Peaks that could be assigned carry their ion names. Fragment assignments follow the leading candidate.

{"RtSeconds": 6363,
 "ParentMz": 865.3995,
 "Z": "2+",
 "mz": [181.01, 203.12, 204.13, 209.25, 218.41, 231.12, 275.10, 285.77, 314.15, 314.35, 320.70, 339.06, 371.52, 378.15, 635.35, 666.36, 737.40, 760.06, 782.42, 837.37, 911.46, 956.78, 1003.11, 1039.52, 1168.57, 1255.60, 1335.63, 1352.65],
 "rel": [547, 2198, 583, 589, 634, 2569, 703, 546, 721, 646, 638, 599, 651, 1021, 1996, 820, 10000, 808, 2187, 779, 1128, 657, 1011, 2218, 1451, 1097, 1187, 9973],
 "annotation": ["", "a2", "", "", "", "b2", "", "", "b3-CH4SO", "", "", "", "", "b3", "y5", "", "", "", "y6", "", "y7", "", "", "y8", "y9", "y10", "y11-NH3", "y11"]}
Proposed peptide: MVM[Oxidation]PSEQEFPYTVR
Probability correct: 98%
Could also be: none in contention
PTMs: oxidation on M3 | Monoisotopic mass: 1728.7851 Da | Precursor error: -0.4 ppm | Explained intensity: 58% | Bonds covered: 8 of 13 | From protein: Polyribonucleotide nucleotidyltransferase (pnp, Q8KBY3) | Protein positions: 430-443 | Observed mass: 1728.784 Da | Order not shown by the fragments: M1-V2, P10-R14

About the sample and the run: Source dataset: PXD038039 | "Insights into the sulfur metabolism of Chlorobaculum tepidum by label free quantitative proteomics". Sample origin: Chlorobaculum tepidum TLS. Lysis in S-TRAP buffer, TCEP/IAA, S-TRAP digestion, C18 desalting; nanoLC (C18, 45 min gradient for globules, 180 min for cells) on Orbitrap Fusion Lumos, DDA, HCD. Conditions of this sample: material: whole cell lysate; time: 40 hours post incubation. Proteolytic enzyme: trypsin. Frag. method: HCD.